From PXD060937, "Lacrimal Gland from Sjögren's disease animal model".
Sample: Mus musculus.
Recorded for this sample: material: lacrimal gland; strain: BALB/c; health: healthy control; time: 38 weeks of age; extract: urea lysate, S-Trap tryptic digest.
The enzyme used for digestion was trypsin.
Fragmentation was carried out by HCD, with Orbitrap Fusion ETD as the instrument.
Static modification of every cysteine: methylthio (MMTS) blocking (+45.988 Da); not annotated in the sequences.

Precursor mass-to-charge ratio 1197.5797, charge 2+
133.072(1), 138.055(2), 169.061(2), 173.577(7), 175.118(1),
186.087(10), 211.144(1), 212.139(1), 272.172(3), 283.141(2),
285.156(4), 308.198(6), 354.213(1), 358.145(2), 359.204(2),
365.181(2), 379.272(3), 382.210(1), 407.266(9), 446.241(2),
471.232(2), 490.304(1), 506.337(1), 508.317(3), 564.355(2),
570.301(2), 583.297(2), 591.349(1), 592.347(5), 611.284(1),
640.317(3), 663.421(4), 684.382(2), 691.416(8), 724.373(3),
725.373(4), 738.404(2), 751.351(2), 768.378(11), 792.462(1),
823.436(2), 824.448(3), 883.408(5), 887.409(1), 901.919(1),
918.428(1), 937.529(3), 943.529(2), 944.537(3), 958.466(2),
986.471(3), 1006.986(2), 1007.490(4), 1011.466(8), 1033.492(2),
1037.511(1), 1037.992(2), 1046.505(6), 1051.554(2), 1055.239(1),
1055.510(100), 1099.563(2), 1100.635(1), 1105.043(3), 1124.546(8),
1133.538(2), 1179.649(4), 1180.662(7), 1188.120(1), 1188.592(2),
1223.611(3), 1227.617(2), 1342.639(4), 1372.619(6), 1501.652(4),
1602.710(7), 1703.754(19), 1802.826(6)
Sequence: GQVPPLVTTECVIQDQGHSSPR 0.99
Formula: C100H164N30O34S2
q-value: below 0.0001
Protein: SEC24 homolog D, COPII coat complex component (Sec24d, Q6NXL1)
Location: 289-310
Organism: Mus musculus
Measured neutral mass: 2393.145 Da
Assignments: 175.12 = y1 | 272.17 = y2 | 359.20 = y3 | 446.24 = y4 | 583.30 = y5 | 640.32 = y6 | 768.38 = y7 | 883.41 = y8 | 1011.47 = y9 | 1124.55 = y10 | 1223.61 = y11 | 1372.62 = y12 | 1501.65 = y13 | 1602.71 = y14 | 1703.75 = y15 | 1802.83 = y16 | 901.92 = y16^2 | 958.47 = y17^2 | 1006.99 = y18^2 | 1055.51 = y19^2 | 1105.04 = y20^2 | 186.09 = b2 | 285.16 = b3 | 382.21 = b4 | 592.35 = b6 | 691.42 = b7 | 792.46 = b8 | 751.35 = y7-17 | 1046.51 = y19-18^2 | 169.06 = b2-17 | 365.18 = b4-17 | 354.21 = a4 | 564.36 = a6 | 663.42 = a7 | 1188.59 = precursor-18^2 | 211.14 = PL internal | 308.20 = PPL internal | 407.27 = VPPL internal | 508.32 = PPLVT internal | 1007.49 = y18^2 13C